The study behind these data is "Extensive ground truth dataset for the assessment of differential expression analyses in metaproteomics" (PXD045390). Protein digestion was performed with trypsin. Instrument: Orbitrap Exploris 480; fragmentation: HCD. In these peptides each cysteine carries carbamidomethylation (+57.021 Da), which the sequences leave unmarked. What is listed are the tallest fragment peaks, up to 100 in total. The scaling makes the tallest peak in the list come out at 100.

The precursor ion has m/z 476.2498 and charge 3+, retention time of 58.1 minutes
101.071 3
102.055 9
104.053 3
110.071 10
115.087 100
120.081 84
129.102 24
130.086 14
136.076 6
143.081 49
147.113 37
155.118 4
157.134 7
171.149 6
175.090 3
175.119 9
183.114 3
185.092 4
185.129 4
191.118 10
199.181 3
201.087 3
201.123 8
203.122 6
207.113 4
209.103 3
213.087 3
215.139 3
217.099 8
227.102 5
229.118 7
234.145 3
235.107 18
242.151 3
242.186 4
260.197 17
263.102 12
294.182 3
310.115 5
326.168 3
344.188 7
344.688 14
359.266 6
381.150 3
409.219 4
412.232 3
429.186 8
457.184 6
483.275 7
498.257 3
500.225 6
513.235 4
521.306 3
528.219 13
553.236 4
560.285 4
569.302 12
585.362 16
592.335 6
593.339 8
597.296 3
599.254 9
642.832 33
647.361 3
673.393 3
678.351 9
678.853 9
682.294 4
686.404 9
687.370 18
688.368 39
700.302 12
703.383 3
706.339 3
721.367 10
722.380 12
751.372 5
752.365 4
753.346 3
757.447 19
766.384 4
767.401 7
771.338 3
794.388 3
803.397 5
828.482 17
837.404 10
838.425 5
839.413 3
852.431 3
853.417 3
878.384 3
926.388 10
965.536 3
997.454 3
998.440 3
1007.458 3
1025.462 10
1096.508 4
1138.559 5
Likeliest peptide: AAFGDHAATPEVIK (very high)
Calculated monoisotopic mass: 1425.7252 Da; Matched intensity: 55%; Observed mass: 1425.728 Da
Marked peaks: [(102.06, "Imm-E"), (110.07, "Imm-H"), (115.09, "a2+"), (120.08, "Imm-F"), (129.10, "y1-H2O+"), (130.09, "y1-NH3+"), (143.08, "b2+"), (147.11, "y1+"), (209.10, "HA internal"), (227.10, "PE internal"), (242.19, "y2-H2O+"), (260.20, "y2+"), (310.12, "GDH internal"), (326.17, "PEV internal"), (359.27, "y3+"), (381.15, "GDHA internal"), (457.18, "FGDH internal"), (483.28, "y9++"), (569.30, "y11++"), (585.36, "y5+"), (599.25, "b6+"), (642.83, "y12++"), (678.35, "y13++"), (678.85, "y13++ M+1"), (686.40, "y6+"), (757.45, "y7+"), (828.48, "y8+"), (965.54, "y9+")]
Likely co-fragmented peptide: LDEALYAR (2+), giving y1+ 175.12, b2+ 229.12, y3+ 409.22, y5+ 593.34, y6+ 722.38, y7+ 837.40